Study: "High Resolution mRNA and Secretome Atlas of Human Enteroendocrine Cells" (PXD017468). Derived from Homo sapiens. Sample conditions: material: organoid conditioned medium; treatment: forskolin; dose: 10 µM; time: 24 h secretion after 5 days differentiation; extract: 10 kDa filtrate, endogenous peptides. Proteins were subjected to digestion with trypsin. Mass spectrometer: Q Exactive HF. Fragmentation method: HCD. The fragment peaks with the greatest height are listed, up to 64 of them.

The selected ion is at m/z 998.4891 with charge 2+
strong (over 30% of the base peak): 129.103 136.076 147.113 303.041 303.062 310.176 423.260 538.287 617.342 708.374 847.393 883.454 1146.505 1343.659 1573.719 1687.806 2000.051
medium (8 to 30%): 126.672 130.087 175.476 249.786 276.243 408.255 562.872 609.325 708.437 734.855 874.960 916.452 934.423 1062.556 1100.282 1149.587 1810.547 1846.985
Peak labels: 147.113 is y1 +K, 310.176 is y2 +Y, 423.260 is y3 +L, 538.287 is y4 +D, 609.325 is y5 +A, 1062.556 is y9, 1149.587 is y10 +S, 883.454 is y15^2, 847.393 is b7, 934.423 is b8 +S, 1146.505 is b10 +PD, 1573.719 is b14, 129.103 is y1-18, 130.087 is y1-17, 617.342 is internal PSRYI, 136.076 is imm(Y)
Ranking:
1. DDPSRYISPDQLADLYK | 99%
Calculated mass: 1994.9585 Da; Bond coverage: 9 of 16; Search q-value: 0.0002; Protein match: Alpha-enolase (ENO1, P06733); Species: Homo sapiens; Observed mass: 1994.964 Da; Cleavage: one end was not made by the enzyme; Residues the ladder does not order: P3-I7, P9-D10, Q11-L12